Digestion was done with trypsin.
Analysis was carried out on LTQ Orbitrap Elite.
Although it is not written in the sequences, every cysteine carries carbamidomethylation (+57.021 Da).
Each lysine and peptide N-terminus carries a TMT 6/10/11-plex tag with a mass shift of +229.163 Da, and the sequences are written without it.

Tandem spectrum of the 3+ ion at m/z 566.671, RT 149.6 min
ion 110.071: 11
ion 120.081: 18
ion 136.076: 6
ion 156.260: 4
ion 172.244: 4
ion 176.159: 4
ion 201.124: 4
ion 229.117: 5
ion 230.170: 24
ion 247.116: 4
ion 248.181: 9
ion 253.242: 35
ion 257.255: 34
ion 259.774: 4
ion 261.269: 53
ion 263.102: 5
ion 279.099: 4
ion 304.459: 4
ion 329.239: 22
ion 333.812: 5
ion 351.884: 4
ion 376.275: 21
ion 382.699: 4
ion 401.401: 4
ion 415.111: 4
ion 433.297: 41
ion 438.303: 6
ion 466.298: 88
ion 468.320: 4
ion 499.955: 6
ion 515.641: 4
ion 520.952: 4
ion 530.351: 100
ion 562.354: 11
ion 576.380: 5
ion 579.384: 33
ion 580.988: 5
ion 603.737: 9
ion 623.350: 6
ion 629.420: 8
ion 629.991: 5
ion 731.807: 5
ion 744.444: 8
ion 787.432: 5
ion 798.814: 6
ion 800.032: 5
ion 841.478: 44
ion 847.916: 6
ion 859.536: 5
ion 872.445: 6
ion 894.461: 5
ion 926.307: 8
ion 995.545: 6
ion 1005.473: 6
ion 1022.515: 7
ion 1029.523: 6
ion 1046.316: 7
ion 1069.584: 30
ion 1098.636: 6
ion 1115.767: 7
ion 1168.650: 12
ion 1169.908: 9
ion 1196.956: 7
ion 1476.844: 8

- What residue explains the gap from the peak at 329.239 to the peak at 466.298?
  Taking the difference yields 137.059, in agreement with histidine (H), residue mass 137.059.

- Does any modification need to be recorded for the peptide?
  None to report.

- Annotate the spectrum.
  376.275: y1 +K
433.297: y2 +G
530.351: y3 +P
629.420: y4 +V
744.444: y5 +D
329.239: b1 +V
466.298: b2 +H
579.384: b3 +L
841.478: b5 +FD
1069.584: b7 +ID
1168.650: b8 +V
438.303: a2
201.124: internal DI-CO
229.117: internal DI
263.102: internal FD
110.071: H immonium
120.081: F immonium
230.170: cleaved tag

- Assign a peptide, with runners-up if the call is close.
  VHLFDIDVPGK
Match probability: 0.99

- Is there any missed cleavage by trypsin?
  None were missed.